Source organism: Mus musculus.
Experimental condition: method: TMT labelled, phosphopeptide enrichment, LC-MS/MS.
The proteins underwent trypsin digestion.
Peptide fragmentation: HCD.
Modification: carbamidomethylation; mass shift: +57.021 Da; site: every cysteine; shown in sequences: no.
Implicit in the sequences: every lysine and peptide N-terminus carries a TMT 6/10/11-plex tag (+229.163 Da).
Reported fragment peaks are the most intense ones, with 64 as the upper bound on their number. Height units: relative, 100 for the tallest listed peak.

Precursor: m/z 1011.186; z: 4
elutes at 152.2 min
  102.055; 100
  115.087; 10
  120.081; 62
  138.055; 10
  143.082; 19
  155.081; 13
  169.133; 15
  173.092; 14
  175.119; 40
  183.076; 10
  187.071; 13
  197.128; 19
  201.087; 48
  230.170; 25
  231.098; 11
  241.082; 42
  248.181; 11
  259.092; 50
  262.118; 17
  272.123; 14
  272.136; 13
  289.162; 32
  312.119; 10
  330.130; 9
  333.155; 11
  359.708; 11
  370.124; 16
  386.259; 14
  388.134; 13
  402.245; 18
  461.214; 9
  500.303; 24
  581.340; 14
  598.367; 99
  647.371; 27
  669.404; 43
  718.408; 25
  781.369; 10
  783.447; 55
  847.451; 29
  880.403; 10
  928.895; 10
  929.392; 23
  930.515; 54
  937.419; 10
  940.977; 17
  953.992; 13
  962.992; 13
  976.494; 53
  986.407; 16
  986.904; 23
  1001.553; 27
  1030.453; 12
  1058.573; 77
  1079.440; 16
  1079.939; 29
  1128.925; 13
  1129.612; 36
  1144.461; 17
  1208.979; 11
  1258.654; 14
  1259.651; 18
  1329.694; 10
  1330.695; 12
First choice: GVNFAEEPM(+15.99)RS(+79.97)DS(+79.97)ENGEEEEAAEAGAFNAPVINR
Match probability: 0.99
Modifications: oxidation on M9, phosphorylation on S11 and phosphorylation on S13
Molecular formula: C159[13C]4H252N45[15N]O68P2S
Share of listed intensity explained: 82%
Bonds covered: 18 of 33
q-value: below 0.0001
Protein match: cAMP-dependent protein kinase type II-beta regulatory subunit (Prkar2b, P31324)
Position in protein: 73-106
Measured neutral mass: 4040.715 Da
Fragment annotation:
* 175.119 = y1
* 289.162 = y2
* 402.245 = y3
* 598.367 = y5
* 669.404 = y6
* 783.447 = y7
* 930.515 = y8
* 1001.553 = y9
* 1058.573 = y10
* 1129.612 = y11
* 1258.654 = y12
* 1329.694 = y13
* 386.259 = b2
* 500.303 = b3
* 647.371 = b4
* 718.408 = b5
* 847.451 = b6
* 976.494 = b7
* 272.136 = y2-NH3
* 581.340 = y5-NH3
* 928.895 = b14-H3PO4++
* 115.087 = AA-CO internal
* 143.082 = AA internal
* 169.133 = PV-CO internal
* 173.092 = AE-CO internal
* 183.076 = AE-H2O internal
* 187.071 = GE internal
* 197.128 = PV internal
* 201.087 = AE internal
* 231.098 = EE-CO internal
* 241.082 = EE-H2O internal
* 259.092 = EE internal
* 262.118 = NF internal
* 272.123 = EAA internal
* 312.119 = AEE-H2O internal
* 330.130 = AEE internal
* 333.155 = NFA internal
* 370.124 = EEE-H2O internal
* 388.134 = EEE internal
* 102.055 = immonium E
* 120.081 = immonium F
* 230.170 = whole tag
* 1259.651 = y12 iso1
* 1330.695 = y13 iso1